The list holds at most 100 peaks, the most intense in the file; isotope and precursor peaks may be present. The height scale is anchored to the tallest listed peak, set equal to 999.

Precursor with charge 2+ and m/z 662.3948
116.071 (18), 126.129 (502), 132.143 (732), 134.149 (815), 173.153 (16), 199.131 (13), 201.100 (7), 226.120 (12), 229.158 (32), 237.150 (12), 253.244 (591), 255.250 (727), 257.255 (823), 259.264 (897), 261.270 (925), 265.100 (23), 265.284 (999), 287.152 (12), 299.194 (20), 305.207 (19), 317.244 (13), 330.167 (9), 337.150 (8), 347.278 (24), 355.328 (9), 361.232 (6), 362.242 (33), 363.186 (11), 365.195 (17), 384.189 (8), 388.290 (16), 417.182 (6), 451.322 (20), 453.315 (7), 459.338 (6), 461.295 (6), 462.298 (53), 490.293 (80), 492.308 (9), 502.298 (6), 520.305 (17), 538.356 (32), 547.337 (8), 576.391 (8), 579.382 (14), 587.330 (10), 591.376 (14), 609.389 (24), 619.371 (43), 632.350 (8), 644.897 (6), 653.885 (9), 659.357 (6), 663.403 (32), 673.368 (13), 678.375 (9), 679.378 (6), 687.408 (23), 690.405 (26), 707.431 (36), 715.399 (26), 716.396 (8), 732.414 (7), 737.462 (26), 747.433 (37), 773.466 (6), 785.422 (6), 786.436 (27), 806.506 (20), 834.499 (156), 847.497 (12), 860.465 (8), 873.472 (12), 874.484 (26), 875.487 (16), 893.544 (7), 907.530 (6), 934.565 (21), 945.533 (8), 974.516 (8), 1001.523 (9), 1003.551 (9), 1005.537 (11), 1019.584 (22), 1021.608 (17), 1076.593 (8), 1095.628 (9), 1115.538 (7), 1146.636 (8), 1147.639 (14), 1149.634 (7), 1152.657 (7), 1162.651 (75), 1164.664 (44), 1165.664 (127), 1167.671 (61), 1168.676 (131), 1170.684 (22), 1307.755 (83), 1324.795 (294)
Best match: (+304.21)-GQPQASK(+304.21) 85%
Chemical formula: C45[13C]14H100N12[15N]4O17
Calculated monoisotopic mass: 1322.7803 Da
Bonds covered: 6 of 6
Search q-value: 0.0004
Order not fixed by the main ion series: none
Peak identities: 451.322 y1 +K(+304.21), 538.356 y2 +S, 609.389 y3 +A, 737.462 y4 +Q, 834.499 y5 +P, 362.242 b1 +(+304.21)-G, 490.293 b2 +Q, 715.399 b4 +PQ, 786.436 b5 +A, 873.472 b6 +S, 591.376 y3-H2O, 945.533 y6-NH3, 462.298 a2, 687.408 a4, 653.885 prec-NH3++, 126.129 reporter, 132.143 reporter, 134.149 reporter, 716.396 b4 13C

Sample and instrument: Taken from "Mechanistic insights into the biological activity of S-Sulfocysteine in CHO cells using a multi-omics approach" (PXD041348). The analysed material came from Cricetulus griseus. Experimental condition: run type: fraction series; strain: CHO-K1 GS; material: cells; extract: tryptic peptides, high pH reversed-phase fraction; fraction: fraction 3. The digestion used trypsin. Acquisition was done on timsTOF Pro.